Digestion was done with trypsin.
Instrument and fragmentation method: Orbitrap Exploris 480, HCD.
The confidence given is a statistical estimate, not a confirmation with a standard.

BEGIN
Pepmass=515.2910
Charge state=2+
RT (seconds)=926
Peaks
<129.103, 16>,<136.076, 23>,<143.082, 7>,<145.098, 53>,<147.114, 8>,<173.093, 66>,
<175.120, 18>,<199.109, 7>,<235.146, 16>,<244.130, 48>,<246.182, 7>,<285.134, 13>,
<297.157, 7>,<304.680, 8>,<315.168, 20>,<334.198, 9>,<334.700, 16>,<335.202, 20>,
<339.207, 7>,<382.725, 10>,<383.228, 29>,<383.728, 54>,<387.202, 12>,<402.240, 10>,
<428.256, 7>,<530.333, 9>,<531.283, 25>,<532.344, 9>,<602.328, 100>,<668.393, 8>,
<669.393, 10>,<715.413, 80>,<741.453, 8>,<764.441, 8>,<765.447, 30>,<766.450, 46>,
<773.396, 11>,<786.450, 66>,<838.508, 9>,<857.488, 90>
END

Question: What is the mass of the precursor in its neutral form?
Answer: Neutral mass = 2 × (m/z − 1.00728) = 1028.567 Da.

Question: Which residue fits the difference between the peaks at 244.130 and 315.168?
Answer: The residue mass of alanine (A) is 71.037, which matches the gap of 71.038.

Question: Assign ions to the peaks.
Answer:
  175.120 y1 +R
  602.328 y5
  715.413 y6 +L
  786.450 y7 +A
  857.488 y8 +A
  173.093 b2 +TA
  244.130 b3 +A
  315.168 b4 +A
  428.256 b5 +L
  297.157 b4-18
  145.098 a2
  143.082 internal AA

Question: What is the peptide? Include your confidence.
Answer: TAAALAEQVR
Posterior probability: 99%
Other contenders: none in contention

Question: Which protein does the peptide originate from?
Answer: Methyl-accepting chemotaxis protein (DVU_0668, Q72EB0, Nitratidesulfovibrio vulgaris), residues 263 to 272.